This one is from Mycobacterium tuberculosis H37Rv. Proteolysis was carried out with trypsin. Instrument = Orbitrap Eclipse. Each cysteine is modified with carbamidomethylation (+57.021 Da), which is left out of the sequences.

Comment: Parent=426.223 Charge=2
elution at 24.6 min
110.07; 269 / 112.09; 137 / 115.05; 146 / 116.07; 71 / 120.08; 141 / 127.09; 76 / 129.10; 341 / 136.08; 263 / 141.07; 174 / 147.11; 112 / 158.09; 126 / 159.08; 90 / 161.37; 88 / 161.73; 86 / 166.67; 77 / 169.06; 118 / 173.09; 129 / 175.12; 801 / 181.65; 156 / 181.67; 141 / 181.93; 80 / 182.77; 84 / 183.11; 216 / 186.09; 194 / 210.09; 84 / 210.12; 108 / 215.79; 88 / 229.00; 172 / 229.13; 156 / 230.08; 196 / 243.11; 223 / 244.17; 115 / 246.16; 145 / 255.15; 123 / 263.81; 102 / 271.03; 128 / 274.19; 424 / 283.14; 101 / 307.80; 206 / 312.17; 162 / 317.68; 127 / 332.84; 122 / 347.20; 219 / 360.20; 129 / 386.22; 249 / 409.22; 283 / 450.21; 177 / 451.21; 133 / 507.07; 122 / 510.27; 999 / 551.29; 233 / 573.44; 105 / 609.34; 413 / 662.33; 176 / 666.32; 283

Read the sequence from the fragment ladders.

The precursor is at m/z 426.223, its charge is 2+, and its neutral mass is 850.431 Da.

With water plus a proton (19.018) as the starting point, the y ladder from the C-terminus reads:
y1 175.12: +156.10 = R
y2 246.16: +71.04 = A
y3 347.20: +101.04 = T
y4 510.27: +163.07 = Y
y5 609.34: +99.07 = V
Gap between the last y ion and the whole peptide (MH+): 242.10 = possibly N + Q

Take a proton (1.007) as the start and read the b series from the N-terminus:
b(n) 115.05: +114.04 = perhaps N, or G + G
b(n) 243.11: +128.06 = Q

Combined: (114.04 Da)QVYTAR. These steps give only the mass of each gap.

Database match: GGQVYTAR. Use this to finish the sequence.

Gap 114.04 -> GG (114.043)
The whole peptide comes to 850.430 Da, against 850.431 measured.

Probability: 0.99
Fragment ions:
175.12 → y1
246.16 → y2
347.20 → y3
510.27 → y4
609.34 → y5
115.05 → b2
243.11 → b3
158.09 → y1-NH3
229.13 → y2-NH3
360.20 → y6-H2O++
112.09 → R-NH3 immonium
136.08 → Y immonium